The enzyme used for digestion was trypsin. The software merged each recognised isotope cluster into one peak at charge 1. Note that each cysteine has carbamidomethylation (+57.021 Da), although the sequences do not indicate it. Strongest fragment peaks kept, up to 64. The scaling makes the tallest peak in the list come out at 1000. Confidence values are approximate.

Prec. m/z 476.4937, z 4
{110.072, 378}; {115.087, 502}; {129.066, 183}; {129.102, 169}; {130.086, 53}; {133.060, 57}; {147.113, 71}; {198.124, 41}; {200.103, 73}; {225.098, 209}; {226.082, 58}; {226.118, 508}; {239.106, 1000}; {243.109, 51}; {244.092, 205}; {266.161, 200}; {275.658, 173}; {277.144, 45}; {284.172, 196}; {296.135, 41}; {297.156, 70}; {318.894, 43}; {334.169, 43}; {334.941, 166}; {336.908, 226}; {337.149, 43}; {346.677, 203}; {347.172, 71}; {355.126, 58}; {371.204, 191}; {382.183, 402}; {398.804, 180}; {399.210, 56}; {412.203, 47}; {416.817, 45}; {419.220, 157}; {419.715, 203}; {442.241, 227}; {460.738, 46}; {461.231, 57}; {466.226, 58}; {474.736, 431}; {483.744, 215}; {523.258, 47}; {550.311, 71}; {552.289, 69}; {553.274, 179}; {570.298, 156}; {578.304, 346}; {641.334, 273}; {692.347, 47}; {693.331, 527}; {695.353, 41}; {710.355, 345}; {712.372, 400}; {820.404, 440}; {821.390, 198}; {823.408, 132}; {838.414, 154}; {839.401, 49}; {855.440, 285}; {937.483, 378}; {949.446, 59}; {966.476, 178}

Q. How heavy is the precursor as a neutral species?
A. Computed: 1901.946 Da. Method: (m/z − 1.00728) × 4.

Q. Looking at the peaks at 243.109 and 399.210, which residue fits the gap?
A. The separation is 156.101, consistent with arginine (R) at residue mass 156.101.

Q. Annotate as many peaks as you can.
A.
  147.113 y1+
  284.172 y2+
  371.204 y3+
  442.241 y4+
  570.298 y5+
  641.334 y6+
  712.372 y7+
  937.483 y9+
  243.109 b2+
  399.210 b3+
  710.355 b6+
  838.414 b7+
  419.715 b7++
  966.476 b8+
  483.744 b8++
  129.102 y1-H2O+
  130.086 y1-NH3+
  266.161 y2-H2O+
  552.289 y5-H2O+
  553.274 y5-NH3+
  277.144 y5-NH3++
  695.353 y7-NH3+
  823.408 y8-NH3+
  412.203 y8-NH3++
  460.738 y9-NH3++
  225.098 b2-H2O+
  226.082 b2-NH3+
  382.183 b3-NH3+
  578.304 b5-NH3+
  692.347 b6-H2O+
  693.331 b6-NH3+
  346.677 b6-H2O++
  347.172 b6-NH3++
  820.404 b7-H2O+
  821.390 b7-NH3+
  949.446 b8-NH3+
  474.736 b8-H2O++
  523.258 b9-H2O++
  198.124 internal QP-CO
  200.103 internal QA
  226.118 internal QP
  244.092 internal DQ
  296.135 internal ASH
  297.156 internal PQA
  110.072 immonium H

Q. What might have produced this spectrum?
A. QNRPVDQQPQAAQASHK
How sure: 0.99

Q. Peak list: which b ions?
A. b2, b3, b6, b7 and b8.